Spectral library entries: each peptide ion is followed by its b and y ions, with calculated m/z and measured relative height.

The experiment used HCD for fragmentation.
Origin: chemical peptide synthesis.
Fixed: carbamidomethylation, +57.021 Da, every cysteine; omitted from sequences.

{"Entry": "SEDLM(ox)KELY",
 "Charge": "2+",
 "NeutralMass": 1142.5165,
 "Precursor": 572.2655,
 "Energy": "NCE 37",
 "data": {"182.08": [1000, "y1"], "217.08": [650, "b2"], "295.17": [120, "y2"], "332.11": [580, "b3"], "445.19": [110, "b4"], "552.30": [210, "y4"], "592.23": [110, "b5"], "699.34": [100, "y5"], "720.32": [40, "b6"], "812.42": [30, "y6"], "849.37": [290, "b7"], "927.45": [50, "y7"], "962.45": [40, "b8"]}}

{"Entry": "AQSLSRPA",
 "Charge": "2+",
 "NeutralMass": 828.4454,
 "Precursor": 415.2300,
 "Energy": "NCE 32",
 "data": {"187.11": [130, "y2"], "200.10": [210, "b2"], "287.14": [30, "b3"], "343.21": [40, "y3"], "370.71": [90, "b7++"], "430.24": [240, "y4"], "543.32": [160, "y5"], "630.36": [1000, "y6"]}}

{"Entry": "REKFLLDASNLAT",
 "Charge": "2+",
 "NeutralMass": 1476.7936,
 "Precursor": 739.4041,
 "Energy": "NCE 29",
 "data": {"120.07": [190, "y1"], "191.10": [100, "y2"], "286.15": [140, "b2"], "414.25": [70, "b3"], "451.76": [80, "b7++"], "487.28": [100, "b8++"], "530.79": [200, "b9++"], "561.31": [160, "b4"], "587.81": [1000, "b10++"], "644.36": [730, "b11++"], "674.40": [250, "b5"], "679.88": [430, "b12++"], "787.48": [250, "b6"], "902.51": [380, "b7"], "973.55": [230, "b8"], "1060.58": [150, "b9"], "1174.62": [530, "b10"], "1287.71": [90, "b11"]}}

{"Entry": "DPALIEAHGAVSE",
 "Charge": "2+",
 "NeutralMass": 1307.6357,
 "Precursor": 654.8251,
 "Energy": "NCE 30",
 "data": {"148.06": [150, "y1"], "213.09": [310, "b2"], "235.09": [530, "y2"], "284.12": [1000, "b3"], "334.16": [30, "y3"], "397.21": [420, "b4"], "452.73": [40, "b9++"], "488.25": [130, "b10++"], "510.29": [170, "b5"], "581.30": [40, "b12++"], "597.31": [60, "y12++"], "599.28": [90, "y6"], "639.33": [40, "b6"], "670.32": [100, "y7"], "799.36": [210, "y8"], "912.44": [590, "y9"], "975.49": [230, "b10"], "1025.53": [300, "y10"], "1074.56": [210, "b11"], "1096.56": [90, "y11"]}}

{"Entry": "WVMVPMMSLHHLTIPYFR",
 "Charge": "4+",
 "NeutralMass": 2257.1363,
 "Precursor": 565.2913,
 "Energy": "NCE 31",
 "data": {"175.12": [70, "y1"], "286.15": [260, "b2"], "291.66": [330, "y4++"], "322.19": [60, "y2"], "417.20": [180, "b3"], "485.25": [170, "y3"], "516.26": [150, "b4"], "523.79": [60, "y8++"], "581.63": [150, "y14+++"], "582.30": [1000, "y4"], "592.32": [100, "y9++"], "613.32": [40, "b5"], "648.86": [20, "y10++"], "692.38": [140, "y11++"], "695.39": [70, "y5"], "744.36": [20, "b6"], "757.90": [240, "y12++"], "796.44": [150, "y6"], "823.42": [120, "y13++"], "871.95": [260, "y14++"], "909.52": [130, "y7"], "921.48": [20, "y15++"], "1046.58": [120, "y8"], "1183.64": [20, "y9"]}}

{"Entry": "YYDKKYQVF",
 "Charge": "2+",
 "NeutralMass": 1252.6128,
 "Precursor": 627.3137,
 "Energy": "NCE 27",
 "data": {"166.09": [390, "y1"], "265.15": [370, "y2"], "327.13": [340, "b2"], "442.16": [220, "b3"], "464.25": [160, "y7++"], "495.24": [100, "b7++"], "544.77": [1000, "b8++"], "545.78": [420, "y8++"], "570.26": [70, "b4"], "684.37": [140, "y5"], "698.35": [110, "b5"], "812.47": [240, "y6"], "861.41": [140, "b6"], "927.49": [860, "y7"], "989.47": [360, "b7"], "1088.54": [60, "b8"], "1090.56": [140, "y8"]}}

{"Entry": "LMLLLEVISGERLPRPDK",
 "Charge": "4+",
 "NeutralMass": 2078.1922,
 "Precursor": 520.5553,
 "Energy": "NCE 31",
 "data": {"147.11": [10, "y1"], "245.13": [350, "b2"], "358.22": [140, "b3"], "423.24": [20, "y11+++"], "441.27": [20, "y7++"], "456.26": [20, "y12+++"], "471.30": [40, "b4"], "534.30": [60, "y9++"], "536.97": [70, "y14+++"], "574.67": [30, "y15+++"], "577.82": [300, "y10++"], "612.35": [30, "y5"], "634.36": [380, "y11++"], "683.89": [480, "y12++"], "713.43": [20, "b6"], "748.41": [760, "y13++"], "804.96": [1000, "y14++"], "861.50": [280, "y15++"], "918.04": [30, "y16++"]}}

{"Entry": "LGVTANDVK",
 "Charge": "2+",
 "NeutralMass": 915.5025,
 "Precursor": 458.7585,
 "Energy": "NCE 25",
 "data": {"147.11": [40, "y1"], "171.11": [220, "b2"], "246.18": [140, "y2"], "270.18": [150, "b3"], "324.17": [20, "y6++"], "361.21": [20, "y3"], "371.23": [60, "b4"], "373.71": [160, "y7++"], "442.27": [10, "b5"], "475.25": [70, "y4"], "546.29": [260, "y5"], "647.34": [1000, "y6"], "671.34": [50, "b7"], "746.40": [290, "y7"], "803.43": [730, "y8"]}}

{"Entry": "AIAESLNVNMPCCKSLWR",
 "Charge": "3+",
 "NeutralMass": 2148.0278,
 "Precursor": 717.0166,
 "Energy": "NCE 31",
 "data": {"175.12": [260, "y1"], "185.13": [820, "b2"], "256.17": [180, "b3"], "361.20": [60, "y2"], "385.21": [40, "b4"], "474.28": [50, "y3"], "553.77": [360, "y8++"], "561.31": [210, "y4"], "619.29": [170, "y9++"], "676.31": [220, "y10++"], "689.41": [40, "y5"], "725.84": [150, "y11++"], "782.86": [200, "y12++"], "839.40": [160, "y13++"], "849.44": [50, "y6"], "882.92": [280, "y14++"], "947.44": [160, "y15++"], "982.96": [450, "y16++"], "1009.47": [120, "y7"], "1106.52": [1000, "y8"], "1140.57": [40, "b11"], "1237.56": [160, "y9"], "1351.61": [300, "y10"]}}

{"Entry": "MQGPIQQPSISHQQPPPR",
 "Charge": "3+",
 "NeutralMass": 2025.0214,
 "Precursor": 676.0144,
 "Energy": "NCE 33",
 "data": {"175.12": [50, "y1"], "233.64": [10, "y4++"], "260.11": [450, "b2"], "272.17": [60, "y2"], "317.13": [180, "b3"], "369.22": [170, "y3"], "430.23": [110, "y7++"], "466.28": [990, "y4"], "473.75": [70, "y8++"], "527.26": [30, "b5"], "530.29": [50, "y9++"], "573.80": [70, "y10++"], "594.34": [250, "y5"], "622.33": [1000, "y11++"], "655.32": [30, "b6"], "686.36": [70, "y12++"], "722.39": [260, "y6"], "750.39": [130, "y13++"], "783.38": [20, "b7"], "806.93": [70, "y14++"], "855.46": [190, "y15++"], "859.45": [160, "y7"], "883.97": [500, "y16++"], "946.49": [350, "y8"], "1059.57": [50, "y9"], "1146.60": [80, "y10"], "1243.65": [910, "y11"], "1371.71": [90, "y12"]}}